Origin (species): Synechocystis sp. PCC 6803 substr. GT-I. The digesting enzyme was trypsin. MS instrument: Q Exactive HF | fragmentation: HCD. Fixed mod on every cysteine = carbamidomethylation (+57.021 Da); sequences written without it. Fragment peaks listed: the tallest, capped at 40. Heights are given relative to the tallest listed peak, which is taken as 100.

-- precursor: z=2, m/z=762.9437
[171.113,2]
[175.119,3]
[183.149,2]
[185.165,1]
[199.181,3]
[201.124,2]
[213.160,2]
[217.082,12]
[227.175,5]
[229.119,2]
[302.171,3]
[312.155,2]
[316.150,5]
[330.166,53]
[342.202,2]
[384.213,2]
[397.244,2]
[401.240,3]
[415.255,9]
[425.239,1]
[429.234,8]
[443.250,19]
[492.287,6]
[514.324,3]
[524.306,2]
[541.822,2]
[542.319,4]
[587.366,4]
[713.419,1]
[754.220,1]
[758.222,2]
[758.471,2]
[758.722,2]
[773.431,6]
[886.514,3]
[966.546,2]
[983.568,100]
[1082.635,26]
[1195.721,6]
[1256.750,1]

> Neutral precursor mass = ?
Subtract 1.00728 from the m/z and multiply the result by 2: 1523.873 Da.

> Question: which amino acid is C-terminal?
R (arginine).

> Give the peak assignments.
175.12	y1 +R
587.37	y4 +WIL
773.43	y6 +GE
886.51	y7 +I
983.57	y8 +P
492.29	y8++
1082.64	y9 +V
541.82	y9++
1195.72	y10 +I
217.08	b2 +TD
330.17	b3 +L
443.25	b4 +I
542.32	b5 +V
966.55	y8-NH3
312.16	b3-H2O
425.24	b4-H2O
524.31	b5-H2O
302.17	a3
415.26	a4
514.32	a5
171.11	int. IG
185.17	int. IV-CO
199.18	int. LI-CO
201.12	int. DL-CO
213.16	int. IV
227.18	int. LI
229.12	int. DL
342.20	int. DLI

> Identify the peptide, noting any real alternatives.
- TDLIVPIGEWILR [high]